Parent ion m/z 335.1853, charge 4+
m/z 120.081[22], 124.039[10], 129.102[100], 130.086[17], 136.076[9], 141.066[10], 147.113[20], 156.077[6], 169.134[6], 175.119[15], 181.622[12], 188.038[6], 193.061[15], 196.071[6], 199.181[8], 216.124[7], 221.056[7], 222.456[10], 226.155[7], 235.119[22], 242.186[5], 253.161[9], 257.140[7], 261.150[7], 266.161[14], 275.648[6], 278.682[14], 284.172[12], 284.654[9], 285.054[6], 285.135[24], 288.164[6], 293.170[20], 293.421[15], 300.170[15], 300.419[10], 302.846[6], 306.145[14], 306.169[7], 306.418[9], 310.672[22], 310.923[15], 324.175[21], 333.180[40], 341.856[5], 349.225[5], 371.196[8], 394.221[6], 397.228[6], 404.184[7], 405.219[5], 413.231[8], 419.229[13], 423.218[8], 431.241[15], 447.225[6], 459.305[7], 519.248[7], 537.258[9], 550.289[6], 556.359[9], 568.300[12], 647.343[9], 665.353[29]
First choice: NGM(ox)ILKPHFHK (99%)
Mods: oxidation on M3 | Elemental formula: C61H96N18O14S | Theoretical neutral mass: 1336.7074 Da | Error: +3.5 ppm | Explained intensity: 42% | Bond coverage: 7 of 10 | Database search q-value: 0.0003 | Observed mass: 1336.712 Da | Order not shown by the fragments: N1-I4
Identified fragments: 147.11 y1+, 284.17 y2+, 431.24 y3+, 216.12 y3++, 568.30 y4+, 284.65 y4++, 665.35 y5+, 333.18 y5++, 222.46 y5+++, 397.23 y6++, 302.85 y7+++, 129.10 y1-H2O+, 130.09 y1-NH3+, 266.16 y2-H2O+, 413.23 y3-H2O+, 550.29 y4-H2O+, 519.25 int. PHFH, 120.08 immonium F

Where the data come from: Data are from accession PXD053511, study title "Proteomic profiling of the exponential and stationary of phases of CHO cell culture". The material is from Cricetulus griseus. The sample: strain: CHO-K1GS (non-antibody producing); material: cell pellet; medium: CD FortiCHO with 4 mM L-glutamine; treatment: cycloheximide before harvest; dose: 100 µg/ml for 5 min; time: 96 h (exponential phase). The peptides come from proteins digested with trypsin. Data were collected with HCD fragmentation on Orbitrap Eclipse.